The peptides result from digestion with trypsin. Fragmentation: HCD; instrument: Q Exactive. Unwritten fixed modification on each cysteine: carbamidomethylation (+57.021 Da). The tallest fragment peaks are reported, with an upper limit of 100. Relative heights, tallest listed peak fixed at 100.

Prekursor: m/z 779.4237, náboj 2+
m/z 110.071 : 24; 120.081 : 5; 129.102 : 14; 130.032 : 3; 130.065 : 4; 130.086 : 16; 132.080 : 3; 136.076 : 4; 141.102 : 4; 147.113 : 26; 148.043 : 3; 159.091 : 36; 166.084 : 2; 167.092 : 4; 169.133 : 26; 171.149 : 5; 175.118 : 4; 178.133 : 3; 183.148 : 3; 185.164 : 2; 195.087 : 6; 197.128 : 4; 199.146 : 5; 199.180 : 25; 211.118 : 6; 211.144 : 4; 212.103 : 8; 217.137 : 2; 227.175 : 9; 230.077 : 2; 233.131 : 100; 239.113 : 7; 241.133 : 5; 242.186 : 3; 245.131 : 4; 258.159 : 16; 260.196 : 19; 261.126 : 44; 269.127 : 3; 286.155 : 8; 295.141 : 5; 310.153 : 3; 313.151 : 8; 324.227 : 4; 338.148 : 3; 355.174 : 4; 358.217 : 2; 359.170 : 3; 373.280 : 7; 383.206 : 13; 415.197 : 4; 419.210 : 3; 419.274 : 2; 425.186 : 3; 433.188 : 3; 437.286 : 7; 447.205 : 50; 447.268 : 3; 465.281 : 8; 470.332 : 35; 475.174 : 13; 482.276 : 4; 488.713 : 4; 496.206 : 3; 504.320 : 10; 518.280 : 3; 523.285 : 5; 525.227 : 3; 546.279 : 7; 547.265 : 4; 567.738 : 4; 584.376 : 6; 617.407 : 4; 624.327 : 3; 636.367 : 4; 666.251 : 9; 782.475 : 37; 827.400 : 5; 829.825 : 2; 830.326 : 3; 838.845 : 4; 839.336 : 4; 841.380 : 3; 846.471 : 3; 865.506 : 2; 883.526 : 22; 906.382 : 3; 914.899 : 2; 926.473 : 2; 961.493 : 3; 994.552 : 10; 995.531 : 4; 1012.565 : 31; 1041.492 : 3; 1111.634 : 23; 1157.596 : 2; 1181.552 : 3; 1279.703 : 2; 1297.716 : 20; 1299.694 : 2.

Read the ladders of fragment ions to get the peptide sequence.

Precursor at m/z 779.4237 and 2+, hence neutral mass 1556.833 Da.

y ladder, starting at 19.018 for water plus a proton, read from the C-terminus:
y1 147.113: +128.095 = K
y2 260.196: +113.083 = L/I
y3 373.280: +113.084 = L/I
y4 470.332: +97.052 = P
y5 584.376: +114.044 = N
y7 782.475: +198.099 = a gap that could be P + T
y8 883.526: +101.051 = T
y9 1012.565: +129.039 = E
y10 1111.634: +99.069 = V
y11 1297.716: +186.082 = W
Mass difference, last y ion to MH+: 260.12 = a gap that could be L/I + M(+15.99), or P + Y

Take a proton (1.007) as the start and read the b series from the N-terminus:
b2 261.126: +260.119 = a gap that could be L/I + M(+15.99), or P + Y
b3 447.205: +186.079 = W

These singly charged ions give only part of the sequence: <gap 260.119>WVET<gap 198.099>NPLLK. L stands for leucine or isoleucine, which have the same mass.

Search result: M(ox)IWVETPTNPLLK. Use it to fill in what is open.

M(ox)I accounts for the 260.119 gap (calc. 260.119).
PT accounts for the 198.099 gap (calc. 198.100).
Whole peptide: calculated 1556.827 Da, measured 1556.833.

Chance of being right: 99%
Explained peaks:
y1-H2O: 129.102
y1-NH3: 130.086
y1: 147.113
imm W: 159.091
int(PL-CO): 183.148
b2-CH4SO: 197.128
int(LL-CO): 199.180
int(PL): 211.144
int(NP): 212.103
int(LL): 227.175
a2: 233.131
y2-H2O: 242.186
int(WV-CO): 258.159
y2: 260.196
b2: 261.126
int(WV): 286.155
int(PTN-H2O): 295.141
int(PTN): 313.151
int(PLL): 324.227
y3: 373.280
b3-CH4SO: 383.206
int(WVE): 415.197
a3: 419.210
b3: 447.205
y4: 470.332
b4-CH4SO: 482.276
int(PTNPL): 523.285
y5: 584.376
int(PTNPLL): 636.367
y7: 782.475
y8-H2O: 865.506
y8: 883.526
y9-H2O: 994.552
y9-NH3: 995.531
y9: 1012.565
y10: 1111.634
y11-H2O: 1279.703
y11: 1297.716